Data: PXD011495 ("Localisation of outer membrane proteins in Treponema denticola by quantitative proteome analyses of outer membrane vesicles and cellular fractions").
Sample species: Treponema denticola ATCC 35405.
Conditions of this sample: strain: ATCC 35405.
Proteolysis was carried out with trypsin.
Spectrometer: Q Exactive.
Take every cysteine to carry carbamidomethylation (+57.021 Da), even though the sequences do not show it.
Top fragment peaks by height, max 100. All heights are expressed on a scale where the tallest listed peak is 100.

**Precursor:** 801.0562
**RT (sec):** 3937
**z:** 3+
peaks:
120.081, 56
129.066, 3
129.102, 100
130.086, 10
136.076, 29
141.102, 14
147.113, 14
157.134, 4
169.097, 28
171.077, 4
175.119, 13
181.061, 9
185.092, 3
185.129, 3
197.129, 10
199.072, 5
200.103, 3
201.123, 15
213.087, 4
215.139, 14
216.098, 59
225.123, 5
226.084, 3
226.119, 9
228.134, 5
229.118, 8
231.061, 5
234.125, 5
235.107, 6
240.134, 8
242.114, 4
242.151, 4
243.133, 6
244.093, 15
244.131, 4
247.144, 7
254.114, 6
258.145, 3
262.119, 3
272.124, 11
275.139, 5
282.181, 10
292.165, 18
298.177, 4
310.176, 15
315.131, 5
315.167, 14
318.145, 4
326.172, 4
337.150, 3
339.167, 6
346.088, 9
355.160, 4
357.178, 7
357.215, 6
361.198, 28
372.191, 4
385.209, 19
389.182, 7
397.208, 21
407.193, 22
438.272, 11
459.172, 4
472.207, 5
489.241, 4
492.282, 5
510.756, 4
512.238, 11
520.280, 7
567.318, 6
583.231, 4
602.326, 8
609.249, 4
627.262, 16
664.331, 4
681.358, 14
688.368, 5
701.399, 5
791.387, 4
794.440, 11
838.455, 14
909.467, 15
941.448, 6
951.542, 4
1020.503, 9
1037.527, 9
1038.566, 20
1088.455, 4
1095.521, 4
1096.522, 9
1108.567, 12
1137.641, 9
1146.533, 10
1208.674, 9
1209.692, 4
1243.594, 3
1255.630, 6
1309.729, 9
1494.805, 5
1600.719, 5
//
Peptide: YKDLPALDDDFAQDINEKYK
Conf.: near certain, 99%
Not ruled out: none found
Mass error: -0.7 ppm | Share of listed intensity explained: 50% | Backbone bonds with an ion: 15 of 19 | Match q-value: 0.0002 | Protein: Trigger factor (tig, Q73M39) | Position in protein: 252-271 | Order not fixed by the main ion series: Y1-K2, P5-A6
Peak annotations:
120.081,imm F
129.102,y1-H2O
130.086,y1-NH3
136.076,imm Y
147.113,y1
275.139,b2-NH3
282.181,int. LPA
292.165,b2
310.176,y2
315.131,int. AQD
326.172,int. DLP
346.088,int. DDD
357.178,int. QDI
357.215,int. KDL
372.191,int. NEK
389.182,b3-H2O
397.208,int. DLPA
407.193,b3
438.272,y3
459.172,int. LDDD
472.207,int. DINE
492.282,a4
510.756,y8-NH3++
512.238,int. PALDD
520.280,b4
567.318,y4
627.262,int. PALDDD
664.331,y5-NH3
681.358,y5
688.368,b6
794.440,y6
909.467,y7
941.448,y16++
1020.503,y8-NH3
1037.527,y8
1108.567,y9
1146.533,b10
1255.630,y10
1600.719,y13
Looks chimeric with: SQVFSTAADGQTAVSIHVLQGER, 3+, precursor 801.08. Ions: y1 175.119, b2 216.098, b3 315.167, y4 489.241, y5 602.326, y6 701.399, y7 838.455, y8 951.542, y9 1038.566, y10 1137.641, y11 1208.674, y12 1309.729, y14 1494.805